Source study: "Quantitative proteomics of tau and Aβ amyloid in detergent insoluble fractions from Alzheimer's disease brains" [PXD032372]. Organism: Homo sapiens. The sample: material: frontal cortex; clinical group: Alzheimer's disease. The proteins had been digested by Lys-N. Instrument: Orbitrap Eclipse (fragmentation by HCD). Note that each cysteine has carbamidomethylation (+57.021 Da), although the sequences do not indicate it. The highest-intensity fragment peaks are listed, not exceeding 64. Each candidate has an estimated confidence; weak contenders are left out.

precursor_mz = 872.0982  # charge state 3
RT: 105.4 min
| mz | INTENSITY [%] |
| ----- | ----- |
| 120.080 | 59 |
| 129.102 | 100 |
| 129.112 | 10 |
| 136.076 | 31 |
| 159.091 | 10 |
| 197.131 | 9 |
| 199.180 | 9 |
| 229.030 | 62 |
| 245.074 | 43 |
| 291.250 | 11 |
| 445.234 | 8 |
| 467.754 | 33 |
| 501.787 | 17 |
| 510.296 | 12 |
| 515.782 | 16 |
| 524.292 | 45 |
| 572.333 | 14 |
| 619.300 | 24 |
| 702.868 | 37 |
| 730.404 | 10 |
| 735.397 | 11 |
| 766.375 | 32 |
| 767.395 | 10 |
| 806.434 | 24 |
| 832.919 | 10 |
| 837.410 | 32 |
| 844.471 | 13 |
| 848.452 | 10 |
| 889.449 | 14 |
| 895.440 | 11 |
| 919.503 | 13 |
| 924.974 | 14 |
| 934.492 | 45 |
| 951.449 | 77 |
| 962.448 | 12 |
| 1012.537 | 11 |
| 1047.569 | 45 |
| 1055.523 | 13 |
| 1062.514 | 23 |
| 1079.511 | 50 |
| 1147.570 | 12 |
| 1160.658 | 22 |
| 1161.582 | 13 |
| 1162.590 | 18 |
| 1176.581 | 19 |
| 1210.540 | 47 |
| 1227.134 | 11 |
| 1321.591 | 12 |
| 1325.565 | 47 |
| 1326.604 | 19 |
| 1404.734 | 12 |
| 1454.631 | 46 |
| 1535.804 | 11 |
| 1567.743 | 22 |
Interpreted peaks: 619.300 (y5), 766.375 (y6 +F), 837.410 (y7 +A), 951.449 (y8 +N), 1079.511 (y9 +Q), 1210.540 (y10 +M), 1325.565 (y11 +D), 1454.631 (y12 +E), 572.333 (b5), 735.397 (b6 +Y), 806.434 (b7 +A), 934.492 (b8 +Q), 467.754 (b8^2+), 1047.569 (b9 +L), 524.292 (b9^2+), 1160.658 (b10 +L), 1404.734 (b12 +ED), 702.868 (b12^2+), 1535.804 (b13 +M), 889.449 (b15^2+ +QN), 924.974 (b16^2+ +A), 1176.581 (b20^2+), 245.074 (y2-H2O), 515.782 (b9-NH3^2+), 120.080 (F immonium), 129.112 (R immonium), 136.076 (Y immonium)
Candidate: KIKSDYAQLLEDMQNAFRSLED
Estimated probability: 99%
Modifications: none
Theoretical neutral mass: 2613.2745 Da
Mass error: -0.6 ppm
Explained intensity: 64%
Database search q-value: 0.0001
From protein: V-type proton ATPase catalytic subunit A (ATP6V1A, P38606)
Position in protein: 596-617
Protein's organism: Homo sapiens
Precursor neutral mass: 2613.273 Da